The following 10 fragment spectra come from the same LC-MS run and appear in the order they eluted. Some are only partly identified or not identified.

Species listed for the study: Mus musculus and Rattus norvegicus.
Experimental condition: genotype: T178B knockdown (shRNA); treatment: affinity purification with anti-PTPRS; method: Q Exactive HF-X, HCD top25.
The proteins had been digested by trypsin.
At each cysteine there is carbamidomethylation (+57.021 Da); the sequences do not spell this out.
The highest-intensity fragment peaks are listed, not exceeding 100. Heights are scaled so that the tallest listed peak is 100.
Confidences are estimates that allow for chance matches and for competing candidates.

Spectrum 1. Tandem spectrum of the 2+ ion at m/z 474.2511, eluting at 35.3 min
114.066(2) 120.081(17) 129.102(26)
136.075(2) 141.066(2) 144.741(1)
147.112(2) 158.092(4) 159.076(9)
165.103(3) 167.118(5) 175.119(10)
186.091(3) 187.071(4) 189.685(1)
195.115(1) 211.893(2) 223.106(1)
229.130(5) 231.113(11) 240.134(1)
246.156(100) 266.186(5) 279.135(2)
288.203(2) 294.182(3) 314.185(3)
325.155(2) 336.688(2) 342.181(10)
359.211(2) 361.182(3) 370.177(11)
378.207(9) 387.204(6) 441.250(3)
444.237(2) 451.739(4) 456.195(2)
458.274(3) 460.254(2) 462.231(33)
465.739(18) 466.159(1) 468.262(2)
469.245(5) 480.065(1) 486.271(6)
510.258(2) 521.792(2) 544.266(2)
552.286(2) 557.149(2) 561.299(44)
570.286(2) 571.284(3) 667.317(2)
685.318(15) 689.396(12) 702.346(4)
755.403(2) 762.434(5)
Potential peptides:
1. [Glu->pyro-Glu]-EFKVTDAR (favoured, 75%)
2. something unlisted (outside chance, 25%)
Annotation:
m/z 246.16: y2
m/z 561.30: y5
m/z 462.23: y4
m/z 465.74: p-NH3^2+
m/z 120.08: imm. F
m/z 685.32: b6-NH3
m/z 689.40: y6
m/z 370.18: b3-NH3
m/z 231.11: a2
m/z 175.12: y1
m/z 159.08: internal DA-CO
m/z 387.20: b3
m/z 486.27: b4
m/z 469.25: b4-NH3
m/z 229.13: y2-NH3
m/z 187.07: internal DA
m/z 702.35: b6
m/z 158.09: y1-NH3
m/z 361.18: y3
m/z 458.27: a4
m/z 336.69: y6-NH3^2+
m/z 468.26: b4-H2O
m/z 359.21: a3
m/z 223.11: y4-NH3^2+

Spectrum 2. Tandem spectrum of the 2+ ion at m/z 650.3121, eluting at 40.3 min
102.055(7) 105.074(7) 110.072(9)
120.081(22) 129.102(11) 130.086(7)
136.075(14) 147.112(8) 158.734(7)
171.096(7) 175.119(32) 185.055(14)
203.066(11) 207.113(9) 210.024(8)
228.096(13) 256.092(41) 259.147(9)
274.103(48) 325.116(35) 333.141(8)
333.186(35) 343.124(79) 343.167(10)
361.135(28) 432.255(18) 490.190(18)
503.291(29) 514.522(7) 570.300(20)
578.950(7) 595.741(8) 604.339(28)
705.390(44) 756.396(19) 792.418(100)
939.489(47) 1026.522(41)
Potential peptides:
1. [Formyl]-SSASFSTTAVSAR (probable, 90%)
Annotation:
m/z 792.42: y8
m/z 343.12: b4-H2O
m/z 274.10: b3
m/z 939.49: y9
m/z 705.39: y7
m/z 1026.52: y10
m/z 256.09: b3-H2O
m/z 333.19: y3
m/z 175.12: y1
m/z 503.29: y5
m/z 361.14: b4
m/z 604.34: y6
m/z 120.08: imm. F
m/z 432.26: y4
m/z 490.19: b5-H2O
m/z 185.06: b2-H2O
m/z 203.07: b2
m/z 333.14: a4

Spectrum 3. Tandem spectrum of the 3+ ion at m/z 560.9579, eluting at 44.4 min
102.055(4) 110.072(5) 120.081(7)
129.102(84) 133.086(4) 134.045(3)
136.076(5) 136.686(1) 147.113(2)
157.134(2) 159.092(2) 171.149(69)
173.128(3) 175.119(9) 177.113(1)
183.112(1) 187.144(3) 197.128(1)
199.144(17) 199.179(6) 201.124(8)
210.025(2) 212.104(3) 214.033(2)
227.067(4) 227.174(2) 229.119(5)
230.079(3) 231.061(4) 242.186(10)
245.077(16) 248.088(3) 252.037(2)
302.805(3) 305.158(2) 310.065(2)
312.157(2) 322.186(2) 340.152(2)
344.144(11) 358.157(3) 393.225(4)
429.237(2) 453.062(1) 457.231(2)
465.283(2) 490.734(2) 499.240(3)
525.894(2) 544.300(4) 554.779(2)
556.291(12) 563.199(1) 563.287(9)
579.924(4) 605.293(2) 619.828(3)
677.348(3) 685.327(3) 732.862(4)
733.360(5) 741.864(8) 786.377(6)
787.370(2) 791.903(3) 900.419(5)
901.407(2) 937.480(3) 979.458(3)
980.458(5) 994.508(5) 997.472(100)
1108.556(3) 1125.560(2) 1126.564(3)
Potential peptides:
1. VVEDLKPNTEYAFR (secure, 99%)
Annotation:
m/z 997.47: y8
m/z 171.15: a2
m/z 199.14: b2
m/z 245.08: internal ED
m/z 556.29: b5
m/z 344.14: internal VED
m/z 242.19: internal LK
m/z 175.12: y1
m/z 563.29: b10^2+
m/z 201.12: internal VE-CO
m/z 741.86: y12^2+
m/z 120.08: imm. F
m/z 786.38: y6
m/z 733.36: y12-H2O^2+ iso1
m/z 136.08: imm. Y
m/z 229.12: internal VE
m/z 900.42: y7
m/z 732.86: y12-H2O^2+
m/z 227.07: internal ED-H2O
m/z 393.23: y3
m/z 102.06: imm. E
m/z 619.83: y10^2+
m/z 1108.56: b10-NH3
m/z 499.24: y8^2+
m/z 685.33: y5
m/z 358.16: internal EDL
m/z 677.35: y11^2+
m/z 212.10: internal PN
m/z 979.46: y8-H2O
m/z 554.78: b10-NH3^2+
m/z 457.23: internal VEDL
m/z 322.19: y2
m/z 340.15: internal EDL-H2O
m/z 305.16: y2-NH3

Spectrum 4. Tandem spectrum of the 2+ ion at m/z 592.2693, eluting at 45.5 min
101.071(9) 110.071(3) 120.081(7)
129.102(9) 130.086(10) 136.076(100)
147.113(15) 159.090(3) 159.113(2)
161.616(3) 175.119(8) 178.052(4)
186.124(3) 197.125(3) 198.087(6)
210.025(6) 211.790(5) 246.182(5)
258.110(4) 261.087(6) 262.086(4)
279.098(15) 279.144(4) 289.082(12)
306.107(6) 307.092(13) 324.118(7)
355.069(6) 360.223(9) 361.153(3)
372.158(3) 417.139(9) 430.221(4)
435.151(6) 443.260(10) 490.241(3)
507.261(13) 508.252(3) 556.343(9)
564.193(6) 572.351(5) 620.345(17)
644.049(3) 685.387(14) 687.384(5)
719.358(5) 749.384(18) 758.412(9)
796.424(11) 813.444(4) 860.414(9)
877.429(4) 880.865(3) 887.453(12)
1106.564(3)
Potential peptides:
1. [Formyl]-DYQELM[Oxidation]NVK (probable, 85%)
2. something unlisted (outside chance, 15%)
Annotation:
m/z 136.08: imm. Y
m/z 749.38: y6
m/z 620.35: y5
m/z 147.11: y1
m/z 279.10: a2
m/z 685.39: y6-CH4SO
m/z 507.26: y4
m/z 307.09: b2
m/z 289.08: b2-H2O
m/z 130.09: y1-NH3
m/z 443.26: y4-CH4SO
m/z 556.34: y5-CH4SO
m/z 129.10: y1-H2O
m/z 860.41: y7-NH3
m/z 417.14: b3-H2O
m/z 360.22: y3
m/z 101.07: imm. Q
m/z 435.15: b3
m/z 564.19: b4
m/z 246.18: y2
m/z 430.22: y7-H2O^2+
m/z 262.09: internal M[Oxidation]N
m/z 258.11: internal QE
m/z 813.44: y7-CH4SO
m/z 877.43: y7
m/z 490.24: y4-NH3
m/z 361.15: internal M[Oxidation]NV

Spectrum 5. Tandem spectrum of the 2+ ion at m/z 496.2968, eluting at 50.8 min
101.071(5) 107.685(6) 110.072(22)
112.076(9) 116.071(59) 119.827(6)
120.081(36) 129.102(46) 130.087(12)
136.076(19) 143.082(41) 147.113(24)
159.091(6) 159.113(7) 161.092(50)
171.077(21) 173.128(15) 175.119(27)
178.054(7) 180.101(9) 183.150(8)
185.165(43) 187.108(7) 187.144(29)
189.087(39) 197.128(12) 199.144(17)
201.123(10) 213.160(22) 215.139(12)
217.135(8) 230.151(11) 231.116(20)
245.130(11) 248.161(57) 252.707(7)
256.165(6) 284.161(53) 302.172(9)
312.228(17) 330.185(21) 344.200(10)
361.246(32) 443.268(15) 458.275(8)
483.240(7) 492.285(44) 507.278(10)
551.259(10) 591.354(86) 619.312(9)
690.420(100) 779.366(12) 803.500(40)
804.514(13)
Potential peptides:
1. STIVVMLTK (secure, 99%)
Annotation:
m/z 690.42: y6
m/z 591.35: y5
m/z 248.16: y2
m/z 284.16: b3-H2O
m/z 161.09: a2
m/z 129.10: y1-H2O
m/z 492.29: y4
m/z 185.17: internal IV-CO
m/z 803.50: y7
m/z 189.09: b2
m/z 361.25: y3
m/z 187.14: internal TI-CO
m/z 147.11: y1
m/z 213.16: internal IV
m/z 330.19: internal VVM
m/z 171.08: b2-H2O
m/z 231.12: internal VM
m/z 312.23: internal IVV
m/z 199.14: internal VV
m/z 443.27: internal IVVM
m/z 130.09: y1-NH3
m/z 215.14: internal TI
m/z 197.13: internal TI-H2O
m/z 245.13: internal ML
m/z 230.15: y2-H2O
m/z 344.20: internal VML
m/z 302.17: b3
m/z 217.14: internal ML-CO

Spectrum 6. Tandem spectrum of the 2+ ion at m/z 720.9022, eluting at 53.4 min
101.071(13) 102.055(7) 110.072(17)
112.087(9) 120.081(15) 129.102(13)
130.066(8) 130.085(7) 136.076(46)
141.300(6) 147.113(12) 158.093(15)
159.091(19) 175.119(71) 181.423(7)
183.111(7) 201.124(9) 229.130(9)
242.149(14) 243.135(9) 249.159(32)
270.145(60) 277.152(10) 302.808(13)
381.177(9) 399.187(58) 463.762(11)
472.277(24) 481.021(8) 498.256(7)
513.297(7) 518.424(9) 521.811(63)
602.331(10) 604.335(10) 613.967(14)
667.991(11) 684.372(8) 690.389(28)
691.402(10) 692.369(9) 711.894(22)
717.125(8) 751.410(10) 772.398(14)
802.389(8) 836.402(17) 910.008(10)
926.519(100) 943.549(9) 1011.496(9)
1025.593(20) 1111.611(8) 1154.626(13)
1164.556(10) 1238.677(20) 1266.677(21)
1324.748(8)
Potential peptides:
1. [Formyl]-QLEVPRPYIAAR (uncertain, 40%)
2. something unlisted (uncertain, 60%)
Annotation:
m/z 926.52: y8-NH3
m/z 175.12: y1
m/z 521.81: y9^2+
m/z 270.15: b2
m/z 399.19: b3
m/z 136.08: imm. Y
m/z 249.16: internal YI-CO
m/z 690.39: y6
m/z 472.28: y8^2+
m/z 711.89: p-H2O^2+
m/z 1266.68: b11
m/z 1025.59: y9-NH3
m/z 158.09: y1-NH3
m/z 242.15: a2
m/z 1154.63: y10-NH3
m/z 101.07: imm. Q
m/z 463.76: y8-NH3^2+
m/z 277.15: internal YI
m/z 751.41: b6
m/z 381.18: b3-H2O
m/z 243.14: internal LE
m/z 943.55: y8
m/z 112.09: imm. R-NH3
m/z 229.13: y2-NH3
m/z 498.26: b4
m/z 513.30: y9-NH3^2+
m/z 102.06: imm. E

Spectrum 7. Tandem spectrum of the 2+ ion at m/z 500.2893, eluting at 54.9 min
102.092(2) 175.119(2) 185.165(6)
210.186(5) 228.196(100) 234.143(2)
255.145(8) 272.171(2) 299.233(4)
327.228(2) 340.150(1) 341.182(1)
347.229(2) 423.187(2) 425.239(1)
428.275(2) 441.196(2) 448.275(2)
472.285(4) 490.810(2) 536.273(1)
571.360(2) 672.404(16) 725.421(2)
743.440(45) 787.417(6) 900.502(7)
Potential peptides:
1. VLD[Dehydrated]ELTLSK (uncertain, 45%)
2. VLDE[Dehydrated]LTLSK (outside chance, 25%)
3. something unlisted (outside chance, 30%)
Same sequence; the site is what is uncertain.
Annotation (top candidate):
m/z 900.50: y8
m/z 787.42: y7
m/z 185.17: a2
m/z 234.14: y2
m/z 448.28: y4
m/z 347.23: y3

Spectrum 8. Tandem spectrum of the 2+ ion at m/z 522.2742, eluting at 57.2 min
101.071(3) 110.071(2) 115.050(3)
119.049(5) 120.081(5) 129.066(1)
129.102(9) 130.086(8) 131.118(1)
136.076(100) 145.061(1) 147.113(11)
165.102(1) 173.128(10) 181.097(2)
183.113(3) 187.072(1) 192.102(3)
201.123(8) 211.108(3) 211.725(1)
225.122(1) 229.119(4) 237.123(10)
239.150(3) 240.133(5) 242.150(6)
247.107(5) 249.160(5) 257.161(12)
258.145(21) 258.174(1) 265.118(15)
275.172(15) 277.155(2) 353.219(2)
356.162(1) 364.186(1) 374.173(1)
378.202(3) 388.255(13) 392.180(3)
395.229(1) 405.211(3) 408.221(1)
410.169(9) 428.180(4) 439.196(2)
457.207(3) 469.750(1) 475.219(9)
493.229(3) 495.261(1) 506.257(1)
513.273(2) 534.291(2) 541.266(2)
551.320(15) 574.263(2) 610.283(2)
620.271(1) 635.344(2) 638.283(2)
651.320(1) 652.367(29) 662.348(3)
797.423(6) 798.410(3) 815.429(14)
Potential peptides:
1. [Formyl]-SLYTYIQK (probable, 85%)
2. something unlisted (outside chance, 15%)
Annotation:
m/z 136.08: imm. Y
m/z 652.37: y5
m/z 258.15: y2-NH3
m/z 265.12: internal YT
m/z 275.17: y2
m/z 551.32: y4
m/z 815.43: y6
m/z 388.26: y3
m/z 257.16: y2-H2O
m/z 147.11: y1
m/z 237.12: internal YT-CO
m/z 129.10: y1-H2O
m/z 410.17: internal YTY-H2O
m/z 475.22: b4-H2O
m/z 201.12: a2
m/z 130.09: y1-NH3
m/z 797.42: y6-H2O
m/z 242.15: internal IQ
m/z 249.16: internal LY-CO
m/z 247.11: internal YT-H2O
m/z 428.18: internal YTY
m/z 229.12: b2
m/z 392.18: b3
m/z 378.20: internal LYT
m/z 211.11: b2-H2O
m/z 101.07: imm. Q
m/z 798.41: y6-NH3
m/z 405.21: internal YIQ
m/z 493.23: b4
m/z 277.16: internal LY
m/z 513.27: p-H2O^2+
m/z 541.27: internal LYTY
m/z 638.28: b5-H2O
m/z 534.29: y4-NH3
m/z 635.34: y5-NH3
m/z 506.26: internal TYIQ
m/z 364.19: a3
m/z 408.22: y6^2+
m/z 374.17: b3-H2O

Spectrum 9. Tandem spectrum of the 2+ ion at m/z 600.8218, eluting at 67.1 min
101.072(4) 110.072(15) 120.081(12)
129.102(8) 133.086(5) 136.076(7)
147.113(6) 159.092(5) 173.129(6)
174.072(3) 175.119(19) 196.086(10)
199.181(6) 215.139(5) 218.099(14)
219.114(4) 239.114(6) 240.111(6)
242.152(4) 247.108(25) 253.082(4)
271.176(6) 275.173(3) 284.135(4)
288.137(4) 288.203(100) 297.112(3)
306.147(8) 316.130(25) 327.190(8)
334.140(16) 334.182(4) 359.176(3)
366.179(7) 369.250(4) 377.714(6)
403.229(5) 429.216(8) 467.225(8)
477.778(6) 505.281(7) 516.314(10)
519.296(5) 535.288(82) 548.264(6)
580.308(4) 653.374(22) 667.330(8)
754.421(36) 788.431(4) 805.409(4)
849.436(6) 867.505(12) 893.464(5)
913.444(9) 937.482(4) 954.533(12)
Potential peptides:
1. [Formyl]-FASLTHLDIR (probable, 85%)
2. something unlisted (outside chance, 15%)
Annotation:
m/z 288.20: y2
m/z 754.42: y6
m/z 316.13: b3-H2O
m/z 247.11: b2
m/z 653.37: y5
m/z 175.12: y1
m/z 334.14: b3
m/z 110.07: imm. H
m/z 120.08: imm. F
m/z 867.51: y7
m/z 954.53: y8
m/z 516.31: y4
m/z 913.44: b8
m/z 429.22: b4-H2O
m/z 467.23: internal THLD
m/z 327.19: y5^2+
m/z 306.15: a3
m/z 366.18: internal HLD
m/z 239.11: internal TH
m/z 377.71: y6^2+
m/z 271.18: y2-NH3
m/z 403.23: y3
m/z 215.14: internal LT
m/z 219.11: a2

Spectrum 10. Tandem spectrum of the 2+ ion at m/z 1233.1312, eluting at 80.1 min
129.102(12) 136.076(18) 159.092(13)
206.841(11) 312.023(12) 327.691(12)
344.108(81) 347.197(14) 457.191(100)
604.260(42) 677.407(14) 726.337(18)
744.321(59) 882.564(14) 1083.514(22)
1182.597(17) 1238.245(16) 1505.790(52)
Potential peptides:
1. [Formyl]-GEELFTGVVPILVELDGDVNGHK (uncertain, 40%)
2. something unlisted (uncertain, 60%)
Annotation:
m/z 457.19: b4
m/z 344.11: b3
m/z 744.32: b7-H2O
m/z 1505.79: y14
m/z 604.26: b5
m/z 1083.51: y10
m/z 129.10: y1-H2O